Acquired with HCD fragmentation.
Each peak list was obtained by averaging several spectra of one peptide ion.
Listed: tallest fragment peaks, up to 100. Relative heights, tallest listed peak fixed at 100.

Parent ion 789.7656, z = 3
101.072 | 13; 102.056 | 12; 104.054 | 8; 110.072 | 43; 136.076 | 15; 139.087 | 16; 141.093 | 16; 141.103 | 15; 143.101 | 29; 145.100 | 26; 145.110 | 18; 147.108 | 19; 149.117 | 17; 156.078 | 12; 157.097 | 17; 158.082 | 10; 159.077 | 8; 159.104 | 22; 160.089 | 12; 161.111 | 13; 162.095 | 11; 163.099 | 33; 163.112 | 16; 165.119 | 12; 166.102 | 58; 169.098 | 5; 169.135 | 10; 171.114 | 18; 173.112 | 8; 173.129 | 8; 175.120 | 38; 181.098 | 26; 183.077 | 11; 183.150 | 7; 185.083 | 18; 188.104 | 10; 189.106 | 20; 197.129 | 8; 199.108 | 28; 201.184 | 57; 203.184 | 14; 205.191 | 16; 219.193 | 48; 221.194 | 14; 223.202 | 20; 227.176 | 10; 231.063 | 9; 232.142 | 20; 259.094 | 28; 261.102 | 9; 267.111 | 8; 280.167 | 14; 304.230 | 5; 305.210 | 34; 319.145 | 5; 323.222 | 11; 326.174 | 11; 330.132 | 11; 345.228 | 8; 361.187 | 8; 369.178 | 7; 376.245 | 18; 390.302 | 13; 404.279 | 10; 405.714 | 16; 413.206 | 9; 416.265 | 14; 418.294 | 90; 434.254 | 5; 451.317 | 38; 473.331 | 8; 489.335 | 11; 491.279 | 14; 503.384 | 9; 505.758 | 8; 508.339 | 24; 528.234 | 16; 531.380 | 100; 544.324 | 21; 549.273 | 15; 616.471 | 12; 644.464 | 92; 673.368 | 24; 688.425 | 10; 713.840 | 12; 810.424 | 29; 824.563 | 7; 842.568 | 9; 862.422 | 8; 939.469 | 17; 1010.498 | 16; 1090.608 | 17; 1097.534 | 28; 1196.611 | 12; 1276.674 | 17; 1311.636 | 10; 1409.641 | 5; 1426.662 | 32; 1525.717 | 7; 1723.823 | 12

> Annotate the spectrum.
175.120  y(1)
232.142  y(2)
345.228  y(3)
173.112  y(3)(2+)
416.265  y(4)
544.324  y(5)
673.368  y(6)
810.424  y(7)
405.714  y(7)(2+)
939.469  y(8)
1010.498  y(9)
505.758  y(9)(2+)
1097.534  y(10)
549.273  y(10)(2+)
1196.611  y(11)
1311.636  y(12)
1426.662  y(13)
713.840  y(13)(2+)
1525.717  y(14)
1723.823  y(16)
862.422  y(16)(2+)
418.294  b(1)
531.380  b(2)
644.464  b(3)
842.568  b(5)
1409.641  y(13)-17
824.563  b(5)-18
390.302  a(1)
503.384  a(2)
616.471  a(3)
330.132  internal-VN(+0.98)D
413.206  internal-PTVN(+0.98)
528.234  internal-PTVN(+0.98)D
101.072  imm. Q
102.056  imm. E
110.072  imm. H
305.210  tag ion

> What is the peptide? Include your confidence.
(+304.21)-ILIPTVN(+0.98)DVSAEHEQALGR, 99%

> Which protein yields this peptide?
Purine nucleoside phosphoramidase (hinT, P0ACE7), residues 46 to 64.

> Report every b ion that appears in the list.
b1, b2, b3 and b5.